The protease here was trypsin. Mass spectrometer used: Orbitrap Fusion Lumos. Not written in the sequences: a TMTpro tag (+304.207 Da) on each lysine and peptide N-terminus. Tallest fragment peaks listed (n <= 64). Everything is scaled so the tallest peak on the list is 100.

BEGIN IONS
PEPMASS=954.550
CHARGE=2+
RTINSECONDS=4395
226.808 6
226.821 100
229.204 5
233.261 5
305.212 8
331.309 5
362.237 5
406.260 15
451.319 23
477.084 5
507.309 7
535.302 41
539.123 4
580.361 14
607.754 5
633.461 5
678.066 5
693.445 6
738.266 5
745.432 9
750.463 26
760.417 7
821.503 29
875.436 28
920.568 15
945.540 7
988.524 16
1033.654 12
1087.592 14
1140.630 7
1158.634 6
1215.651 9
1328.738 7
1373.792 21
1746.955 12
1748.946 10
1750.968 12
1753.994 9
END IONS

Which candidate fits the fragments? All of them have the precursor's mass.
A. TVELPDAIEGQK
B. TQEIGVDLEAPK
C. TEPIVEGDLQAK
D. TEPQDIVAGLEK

D, peptide TEPQDIVAGLEK.

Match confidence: 0.99
Peak assignments: 305.212 is tag ion, 406.260 is b1, 451.319 is y1, 507.309 is a2, 535.302 is b2, 580.361 is y2, 693.445 is y3, 750.463 is y4, 760.417 is b4, 821.503 is y5, 875.436 is b5, 920.568 is y6, 945.540 is parent-18(2+), 988.524 is b6, 1033.654 is y7, 1087.592 is b7, 1158.634 is b8, 1215.651 is b9, 1328.738 is b10, 1373.792 is y10